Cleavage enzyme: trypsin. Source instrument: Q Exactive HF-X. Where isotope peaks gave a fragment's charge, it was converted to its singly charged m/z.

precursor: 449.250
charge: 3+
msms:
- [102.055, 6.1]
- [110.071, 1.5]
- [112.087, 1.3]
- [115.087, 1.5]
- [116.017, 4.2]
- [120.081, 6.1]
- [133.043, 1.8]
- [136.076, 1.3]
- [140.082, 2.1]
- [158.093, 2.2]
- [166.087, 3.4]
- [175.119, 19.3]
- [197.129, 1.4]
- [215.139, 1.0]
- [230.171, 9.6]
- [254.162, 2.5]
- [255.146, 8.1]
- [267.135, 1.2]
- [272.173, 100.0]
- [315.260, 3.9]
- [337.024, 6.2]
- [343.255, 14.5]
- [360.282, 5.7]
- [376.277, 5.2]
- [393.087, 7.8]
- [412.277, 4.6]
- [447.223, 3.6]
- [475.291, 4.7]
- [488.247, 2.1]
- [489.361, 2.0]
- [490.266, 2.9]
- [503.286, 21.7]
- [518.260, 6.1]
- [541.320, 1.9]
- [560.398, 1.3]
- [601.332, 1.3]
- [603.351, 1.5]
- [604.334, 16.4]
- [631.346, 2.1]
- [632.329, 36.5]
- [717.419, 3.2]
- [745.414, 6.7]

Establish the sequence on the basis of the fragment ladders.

The precursor sits at m/z 449.250 with charge 3+, so the neutral mass is 1344.728 Da.

Stepping through the y ions from the C-terminus, beginning from water plus a proton (19.018):
y1 175.119: +156.101 = R
y2 272.173: +97.054 = P
y4 488.247: +216.074 = a mass that would fit D + T, or E + S
y5 601.332: +113.085 = L/I
Gap between the last y ion and the whole peptide (MH+): 744.40 = residues not identified by this step

b-ion series, N-terminus onward, starting at 1.007 (a proton):
b1 343.255: +342.248 = L/I with the terminal +229.16
b2 503.286: +160.031 = C(+57.02)
b3 632.329: +129.043 = E
b4 745.414: +113.085 = L/I

So far the sequence reads (tmt)-LC(cam)ELL<gap 216.074>PR, with masses in place of the unread parts. Each L may be isoleucine.

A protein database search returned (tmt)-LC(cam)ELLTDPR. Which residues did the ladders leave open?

TD accounts for the 216.074 gap (calc. 216.075).
Peptide mass: 1344.727 Da (calculated).

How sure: confident, 99%
Assignments:
| m/z | ion |
|---|---|
| 175.119 | y1 +R |
| 272.173 | y2 +P |
| 488.247 | y4 +TD |
| 601.332 | y5 +L |
| 343.255 | b1 +(tmt)-L |
| 503.286 | b2 +C(cam) |
| 632.329 | b3 +E |
| 745.414 | b4 +L |
| 158.093 | y1-NH3 |
| 254.162 | y2-H2O |
| 255.146 | y2-NH3 |
| 315.260 | a1 |
| 475.291 | a2 |
| 604.334 | a3 |
| 717.419 | a4 |
| 197.129 | internal LT-H2O |
| 215.139 | internal LT |
| 102.055 | imm E |
| 112.087 | imm R-NH3 |
| 133.043 | imm C(cam) |
| 230.171 | cleaved tag |